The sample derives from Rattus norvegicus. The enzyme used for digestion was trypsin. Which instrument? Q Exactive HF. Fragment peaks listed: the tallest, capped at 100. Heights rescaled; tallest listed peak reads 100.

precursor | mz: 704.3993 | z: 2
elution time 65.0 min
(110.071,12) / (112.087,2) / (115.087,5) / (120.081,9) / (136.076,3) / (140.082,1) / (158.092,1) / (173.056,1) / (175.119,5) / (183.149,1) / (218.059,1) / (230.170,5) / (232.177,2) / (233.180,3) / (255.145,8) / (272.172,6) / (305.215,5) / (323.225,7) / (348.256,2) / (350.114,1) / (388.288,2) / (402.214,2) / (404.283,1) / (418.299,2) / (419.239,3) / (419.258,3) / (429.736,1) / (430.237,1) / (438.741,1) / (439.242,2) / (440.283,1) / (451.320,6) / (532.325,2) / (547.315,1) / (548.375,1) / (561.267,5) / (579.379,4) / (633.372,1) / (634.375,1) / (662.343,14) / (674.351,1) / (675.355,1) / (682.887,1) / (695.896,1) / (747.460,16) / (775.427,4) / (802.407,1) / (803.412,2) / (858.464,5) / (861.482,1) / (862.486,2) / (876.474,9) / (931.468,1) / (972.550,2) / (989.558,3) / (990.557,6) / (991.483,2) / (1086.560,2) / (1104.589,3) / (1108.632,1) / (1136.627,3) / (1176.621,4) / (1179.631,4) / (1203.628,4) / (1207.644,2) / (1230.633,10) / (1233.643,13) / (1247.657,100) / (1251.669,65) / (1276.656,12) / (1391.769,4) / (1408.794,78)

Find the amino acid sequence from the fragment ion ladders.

Precursor record: m/z 704.3993 | charge 2+ | neutral mass 1406.784 Da.

In the y series, reading runs from the C-terminus and begins at water plus a proton (19.018):
y1 175.119: +156.101 = R
y2 272.172: +97.053 = P
y3 419.239: +147.067 = F
y4 532.325: +113.086 = L/I
y5 633.372: +101.047 = T
y7 861.482: +228.110 = perhaps D + L/I, or E + V, or M + P (order unknown)
Taking the last y ion from MH+ leaves 546.31 = perhaps N + Q, after taking off the terminal +304.21 (order unknown)

For the b series, read from the N-terminus and start from a proton (1.007):
b1 419.258: +418.251 = N with the terminal +304.21
b2 547.315: +128.057 = Q
b3 662.343: +115.028 = D
b4 775.427: +113.084 = L/I
b5 876.474: +101.047 = T
b6 989.558: +113.084 = L/I
b7 1136.627: +147.069 = F
Remaining mass between the last b ion and MH+ - H2O: 253.15 = perhaps P + R (order unknown)

Peptide match [TMTpro]-NQDITLFPR; calc. mass 1406.784 Da. The steps do not tell L from I, so the letters chosen there are not shown by the ladders.

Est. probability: 0.99
Peak assignments: 175.119 -> y1; 272.172 -> y2; 419.239 -> y3; 532.325 -> y4; 633.372 -> y5; 861.482 -> y7; 419.258 -> b1; 547.315 -> b2; 662.343 -> b3; 775.427 -> b4; 876.474 -> b5; 989.558 -> b6; 1136.627 -> b7; 158.092 -> y1-17; 255.145 -> y2-17; 402.214 -> y3-17; 858.464 -> b5-18; 1108.632 -> a7; 112.087 -> Imm-R-17; 120.081 -> Imm-F; 305.215 -> tag ion